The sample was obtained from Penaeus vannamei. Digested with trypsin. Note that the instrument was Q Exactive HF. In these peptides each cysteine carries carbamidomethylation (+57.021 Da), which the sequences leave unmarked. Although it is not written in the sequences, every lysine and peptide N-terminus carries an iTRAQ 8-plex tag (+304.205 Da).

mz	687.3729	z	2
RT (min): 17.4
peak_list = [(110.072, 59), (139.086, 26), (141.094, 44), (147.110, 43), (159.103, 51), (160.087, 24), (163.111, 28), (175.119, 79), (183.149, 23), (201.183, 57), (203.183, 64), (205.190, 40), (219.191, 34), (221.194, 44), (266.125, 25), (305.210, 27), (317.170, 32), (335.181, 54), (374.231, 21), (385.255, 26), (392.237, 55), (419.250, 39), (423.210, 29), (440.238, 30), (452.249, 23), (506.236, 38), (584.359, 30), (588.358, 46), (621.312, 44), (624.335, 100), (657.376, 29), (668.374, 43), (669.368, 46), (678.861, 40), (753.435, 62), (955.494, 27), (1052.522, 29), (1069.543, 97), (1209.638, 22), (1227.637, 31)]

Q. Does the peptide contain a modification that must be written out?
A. No.

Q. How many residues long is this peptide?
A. Its length is 9 residues.

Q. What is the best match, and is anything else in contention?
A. NSDLTVHQR [very likely]

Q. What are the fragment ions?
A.
y1	175.119
y6	753.435
imm H	110.072
b3	621.312
p-NH3^2	678.861
b1	419.250
y3	440.238
y3-NH3	423.210
y8	955.494
cleaved tag	305.210

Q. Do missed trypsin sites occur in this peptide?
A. None.

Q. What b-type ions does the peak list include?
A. b1 and b3.